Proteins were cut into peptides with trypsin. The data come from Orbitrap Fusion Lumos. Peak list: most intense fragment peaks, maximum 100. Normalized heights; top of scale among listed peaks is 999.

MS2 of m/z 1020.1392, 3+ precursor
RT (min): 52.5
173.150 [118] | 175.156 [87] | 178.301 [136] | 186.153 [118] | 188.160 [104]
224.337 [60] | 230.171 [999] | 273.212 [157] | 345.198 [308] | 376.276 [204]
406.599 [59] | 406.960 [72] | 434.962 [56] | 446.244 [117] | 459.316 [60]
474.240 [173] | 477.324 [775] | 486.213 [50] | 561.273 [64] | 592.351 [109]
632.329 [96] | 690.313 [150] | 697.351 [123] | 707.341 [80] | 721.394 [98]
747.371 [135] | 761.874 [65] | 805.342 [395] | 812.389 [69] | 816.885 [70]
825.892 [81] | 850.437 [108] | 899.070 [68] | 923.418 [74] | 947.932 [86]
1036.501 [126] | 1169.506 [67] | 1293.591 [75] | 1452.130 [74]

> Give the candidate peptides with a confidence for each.
1. (+229.16)-DESEDTK(+229.16)EEEEGGEGEEEDTK(+229.16) | 0.99

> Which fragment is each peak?
230.171,cleaved tag
345.198,b1
376.276,y1
446.244,a2
459.316,y2-H2O
474.240,b2
477.324,y2
561.273,b3
592.351,y3
632.329,b7++
690.313,b4
721.394,y4
805.342,b5
816.885,b10-H2O++
825.892,b10++
850.437,y5
1036.501,y7
1169.506,b17++